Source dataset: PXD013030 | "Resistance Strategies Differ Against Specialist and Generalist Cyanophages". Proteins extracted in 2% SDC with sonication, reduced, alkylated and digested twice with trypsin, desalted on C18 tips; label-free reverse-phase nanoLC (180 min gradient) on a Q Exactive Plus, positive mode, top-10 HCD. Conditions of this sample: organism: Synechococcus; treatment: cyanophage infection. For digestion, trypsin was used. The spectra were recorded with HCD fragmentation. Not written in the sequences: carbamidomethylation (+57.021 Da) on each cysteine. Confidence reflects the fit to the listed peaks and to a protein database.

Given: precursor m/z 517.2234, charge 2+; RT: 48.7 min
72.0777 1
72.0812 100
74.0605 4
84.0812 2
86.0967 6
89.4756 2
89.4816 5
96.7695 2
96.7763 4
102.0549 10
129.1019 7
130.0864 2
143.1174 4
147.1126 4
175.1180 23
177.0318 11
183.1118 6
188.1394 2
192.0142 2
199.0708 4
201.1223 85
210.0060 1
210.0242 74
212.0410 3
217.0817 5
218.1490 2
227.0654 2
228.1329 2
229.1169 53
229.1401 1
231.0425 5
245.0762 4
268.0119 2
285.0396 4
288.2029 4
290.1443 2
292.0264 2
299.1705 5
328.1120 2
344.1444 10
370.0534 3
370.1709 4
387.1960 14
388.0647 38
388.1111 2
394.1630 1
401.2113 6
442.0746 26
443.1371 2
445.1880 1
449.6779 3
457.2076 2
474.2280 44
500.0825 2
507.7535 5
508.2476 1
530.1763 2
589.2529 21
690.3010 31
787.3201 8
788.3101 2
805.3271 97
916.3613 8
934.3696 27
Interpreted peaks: y1 +R 175.1180, y2 +D 290.1443, y3 +P 387.1960, y4 +S 474.2280, y5 +D 589.2529, y6 +T 690.3010, y7 +D 805.3271, y8 +E 934.3696, b2 +VE 229.1169, b3 +D 344.1444, b4 +T 445.1880, y3-17 370.1709, y7-18 787.3201, y7-18^2 394.1630, y8-18 916.3613, a2 201.1223, DT-18 internal 199.0708, DT internal 217.0817, ED-18 internal 227.0654, ED internal 245.0762, V immonium 72.0812, T immonium 74.0605, E immonium 102.0549
Call: VEDTDSPDR
Confidence: 99%
Other candidates: none
Share of listed intensity explained: 68% | Bonds covered: 8 of 8 | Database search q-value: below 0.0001 | Precursor neutral mass: 1032.432 Da | Residues the ladder does not order: none